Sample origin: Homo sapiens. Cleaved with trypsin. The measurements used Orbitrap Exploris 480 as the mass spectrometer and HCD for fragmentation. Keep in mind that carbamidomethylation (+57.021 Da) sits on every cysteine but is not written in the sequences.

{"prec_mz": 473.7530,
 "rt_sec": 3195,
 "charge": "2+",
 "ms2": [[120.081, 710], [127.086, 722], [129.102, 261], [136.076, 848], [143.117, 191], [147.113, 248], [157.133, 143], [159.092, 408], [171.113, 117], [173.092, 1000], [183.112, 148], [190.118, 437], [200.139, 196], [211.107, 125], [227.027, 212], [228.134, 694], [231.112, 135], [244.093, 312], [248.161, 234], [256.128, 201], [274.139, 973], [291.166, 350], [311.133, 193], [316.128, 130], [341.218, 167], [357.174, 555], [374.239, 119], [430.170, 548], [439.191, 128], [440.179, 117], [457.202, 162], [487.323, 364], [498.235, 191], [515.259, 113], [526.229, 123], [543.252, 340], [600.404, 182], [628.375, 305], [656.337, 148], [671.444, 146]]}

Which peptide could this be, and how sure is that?
ENWLLSGK - probable

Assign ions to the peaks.
129.102 -> y1-H2O+, 147.113 -> y1+, 159.092 -> immonium W, 244.093 -> b2+, 274.139 -> y3-NH3+, 291.166 -> y3+, 430.170 -> b3+, 515.259 -> a4+, 526.229 -> b4-NH3+, 543.252 -> b4+, 656.337 -> b5+